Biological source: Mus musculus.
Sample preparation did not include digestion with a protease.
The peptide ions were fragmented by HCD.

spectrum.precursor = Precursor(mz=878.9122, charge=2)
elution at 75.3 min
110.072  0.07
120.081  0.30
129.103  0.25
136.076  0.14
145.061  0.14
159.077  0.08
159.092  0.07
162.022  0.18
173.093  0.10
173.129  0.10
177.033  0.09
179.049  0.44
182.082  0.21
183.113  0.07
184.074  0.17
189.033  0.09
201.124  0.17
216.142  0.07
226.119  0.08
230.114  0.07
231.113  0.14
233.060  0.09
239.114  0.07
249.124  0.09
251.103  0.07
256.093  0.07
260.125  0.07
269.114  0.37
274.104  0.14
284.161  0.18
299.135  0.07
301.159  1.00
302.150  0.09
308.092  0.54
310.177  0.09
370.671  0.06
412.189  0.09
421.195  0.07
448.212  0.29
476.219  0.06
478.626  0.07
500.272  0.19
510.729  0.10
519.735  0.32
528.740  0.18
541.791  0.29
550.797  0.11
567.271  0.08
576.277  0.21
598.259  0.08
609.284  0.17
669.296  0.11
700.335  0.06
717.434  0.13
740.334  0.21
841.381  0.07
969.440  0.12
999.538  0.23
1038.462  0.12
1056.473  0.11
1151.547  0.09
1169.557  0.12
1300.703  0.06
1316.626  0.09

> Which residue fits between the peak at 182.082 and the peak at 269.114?
The match is serine (S): gap 87.032, residue mass 87.032.

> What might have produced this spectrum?
HTGSSGAAATQSLFTASY - 99%

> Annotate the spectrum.
immonium H 110.072
immonium F 120.081
immonium Y 136.076
y1 182.082
b2 239.114
y2-H2O 251.103
int TAS 260.125
y2 269.114
b9^2 370.671
b10-H2O^2 412.189
b10^2 421.195
b11-H2O^2 476.219
b12-H2O^2 519.735
b12^2 528.740
b13-H2O^2 576.277
b7 598.259
b8 669.296
b15-H2O^2 700.335
b9 740.334
b10 841.381
b11 969.440
b12-H2O 1038.462
b12 1056.473
b13-H2O 1151.547
b13 1169.557
b14 1316.626

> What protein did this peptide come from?
Fructose-bisphosphate aldolase B (Aldob, Q91Y97), residues 345 to 362.

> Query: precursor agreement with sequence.
The m/z should be 878.9105 in theory, so the error is +2.0 ppm.

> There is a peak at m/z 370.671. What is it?
m/z 370.671 = b9^2; the first 9 residues (HTGSSGAAA), charge 2+.